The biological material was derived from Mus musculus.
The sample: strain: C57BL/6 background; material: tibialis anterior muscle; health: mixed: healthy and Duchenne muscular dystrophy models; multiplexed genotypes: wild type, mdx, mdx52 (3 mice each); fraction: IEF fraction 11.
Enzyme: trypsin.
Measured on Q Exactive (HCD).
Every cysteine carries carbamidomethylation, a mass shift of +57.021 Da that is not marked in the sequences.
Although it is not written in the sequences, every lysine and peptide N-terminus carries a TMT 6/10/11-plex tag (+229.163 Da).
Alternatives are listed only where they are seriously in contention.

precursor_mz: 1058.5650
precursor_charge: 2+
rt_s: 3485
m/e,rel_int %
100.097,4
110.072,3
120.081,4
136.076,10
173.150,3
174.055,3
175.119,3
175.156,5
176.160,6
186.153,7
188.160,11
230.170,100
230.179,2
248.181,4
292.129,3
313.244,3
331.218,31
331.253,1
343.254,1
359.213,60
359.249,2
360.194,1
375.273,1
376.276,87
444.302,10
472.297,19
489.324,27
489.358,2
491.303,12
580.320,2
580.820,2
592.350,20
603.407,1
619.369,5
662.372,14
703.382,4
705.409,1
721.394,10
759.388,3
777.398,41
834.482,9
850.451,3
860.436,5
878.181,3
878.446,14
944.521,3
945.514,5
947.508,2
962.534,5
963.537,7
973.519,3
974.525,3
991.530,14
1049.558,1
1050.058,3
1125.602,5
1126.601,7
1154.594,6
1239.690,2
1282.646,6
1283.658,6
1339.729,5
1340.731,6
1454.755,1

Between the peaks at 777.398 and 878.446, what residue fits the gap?
The peaks are 101.048 apart, matching threonine (T) with residue mass 101.048.

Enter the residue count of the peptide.
The peptide is 13 residues long.

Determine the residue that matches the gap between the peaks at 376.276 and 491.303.
gap=115.027; residue=aspartate (D); residue mass=115.027

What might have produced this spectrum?
1) ELW[Trp->Kynurenin]DTLYQLETDK	high, 90%

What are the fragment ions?
tag ion (230.170) | y_1 (376.276) | b_1 (359.213) | b_4 (777.398) | a_1 (331.218) | y_3 (592.350) | b_2 (472.297) | b_5 (878.446) | b_3 (662.372) | b_6 (991.530) | y_2 (491.303) | a_2 (444.302) | y_4 (721.394) | immonium Y (136.076) | y_5 (834.482) | a_6 (963.537) | a_7 (1126.601) | b_8 isotope (1283.658) | b_8 (1282.646) | b_7 (1154.594) | y_9 isotope (1340.731) | y_6 (962.534) | y_6-17 (945.514) | y_7 (1125.602) | b_5-18 (860.436) | y_9 (1339.729) | y_4-18 (703.382) | b_6-18 isotope (974.525) | p-17^2+ (1050.058) | b_4-18 (759.388) | int YQ (292.129) | a_5 (850.451) | b_6-18 (973.519) | y_6-18 (944.521) | y_1-17 (359.249) | y_10 (1454.755) | p-18^2+ (1049.558)